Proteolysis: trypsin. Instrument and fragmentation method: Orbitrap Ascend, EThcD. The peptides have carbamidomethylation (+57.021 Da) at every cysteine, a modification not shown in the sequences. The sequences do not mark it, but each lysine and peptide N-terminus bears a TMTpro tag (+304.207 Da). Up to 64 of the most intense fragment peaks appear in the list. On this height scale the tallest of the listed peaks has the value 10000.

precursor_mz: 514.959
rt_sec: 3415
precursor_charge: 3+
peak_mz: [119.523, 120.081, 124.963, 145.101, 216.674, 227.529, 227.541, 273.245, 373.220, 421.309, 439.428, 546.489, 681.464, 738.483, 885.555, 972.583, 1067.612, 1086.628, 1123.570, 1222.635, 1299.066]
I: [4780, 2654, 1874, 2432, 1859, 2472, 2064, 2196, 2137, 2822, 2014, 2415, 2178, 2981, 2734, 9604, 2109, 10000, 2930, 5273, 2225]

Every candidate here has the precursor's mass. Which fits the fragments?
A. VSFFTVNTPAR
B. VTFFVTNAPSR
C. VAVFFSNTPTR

Final answer: C, VAVFFSNTPTR. Totals of matched b, y, c and z ions: 2 for A, 2 for B and 7 for C.

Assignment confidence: 0.99
Peak annotations: 120.081: imm(F), 373.220: y(3), 421.309: c(1), 738.483: c(4), 885.555: c(5), 972.583: c(6), 1086.628: c(7), 1123.570: z(10)